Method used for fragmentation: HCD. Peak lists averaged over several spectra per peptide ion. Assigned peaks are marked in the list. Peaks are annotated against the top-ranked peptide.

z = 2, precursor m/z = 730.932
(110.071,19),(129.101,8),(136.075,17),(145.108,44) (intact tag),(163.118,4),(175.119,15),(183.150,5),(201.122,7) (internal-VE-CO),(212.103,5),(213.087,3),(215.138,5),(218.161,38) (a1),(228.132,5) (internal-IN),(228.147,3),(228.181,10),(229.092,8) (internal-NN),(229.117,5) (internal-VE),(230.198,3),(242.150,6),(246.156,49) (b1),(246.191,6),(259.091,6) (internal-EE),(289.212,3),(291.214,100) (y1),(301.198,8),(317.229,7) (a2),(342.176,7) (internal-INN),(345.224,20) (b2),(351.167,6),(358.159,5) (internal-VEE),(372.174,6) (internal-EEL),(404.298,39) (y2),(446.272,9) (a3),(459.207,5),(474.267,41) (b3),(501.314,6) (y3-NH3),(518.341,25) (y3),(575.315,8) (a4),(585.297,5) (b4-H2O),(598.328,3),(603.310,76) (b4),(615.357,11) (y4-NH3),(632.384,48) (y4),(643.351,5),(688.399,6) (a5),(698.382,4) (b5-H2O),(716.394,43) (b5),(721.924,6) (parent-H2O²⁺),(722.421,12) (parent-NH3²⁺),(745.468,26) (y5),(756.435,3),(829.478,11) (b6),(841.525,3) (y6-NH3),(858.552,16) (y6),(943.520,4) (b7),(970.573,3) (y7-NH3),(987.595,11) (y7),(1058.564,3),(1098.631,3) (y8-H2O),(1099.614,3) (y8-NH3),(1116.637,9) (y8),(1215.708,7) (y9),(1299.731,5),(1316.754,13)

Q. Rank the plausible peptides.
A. (itraq4)-TVEELINNLK(itraq4) (0.99)